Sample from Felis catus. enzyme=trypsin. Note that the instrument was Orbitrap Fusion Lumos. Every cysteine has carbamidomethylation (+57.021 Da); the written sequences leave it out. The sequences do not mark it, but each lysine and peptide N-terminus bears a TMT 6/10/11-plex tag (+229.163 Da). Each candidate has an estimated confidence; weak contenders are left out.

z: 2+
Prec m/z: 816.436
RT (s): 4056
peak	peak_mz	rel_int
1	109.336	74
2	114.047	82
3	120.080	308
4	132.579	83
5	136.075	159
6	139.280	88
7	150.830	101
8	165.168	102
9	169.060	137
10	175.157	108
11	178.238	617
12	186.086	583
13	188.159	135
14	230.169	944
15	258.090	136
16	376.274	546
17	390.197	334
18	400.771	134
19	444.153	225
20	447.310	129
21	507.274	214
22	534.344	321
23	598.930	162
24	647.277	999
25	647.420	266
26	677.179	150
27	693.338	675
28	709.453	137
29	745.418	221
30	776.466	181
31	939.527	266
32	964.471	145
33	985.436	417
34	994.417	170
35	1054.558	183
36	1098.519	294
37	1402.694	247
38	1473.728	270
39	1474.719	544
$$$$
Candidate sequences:
- YNADYELSAK, 99%
Intensity explained: 42%
Bonds covered: 8 of 9
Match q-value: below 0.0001
Protein's organism: Felis catus
Neutral mass: 1630.857 Da
Ions assigned: 136.075: Y immonium, 230.169: whole tag, 376.274: y1, 447.310: y2, 507.274: b2, 534.344: y3, 647.420: y4, 693.338: b4, 776.466: y5, 939.527: y6, 985.436: b6, 1054.558: y7, 1098.519: b7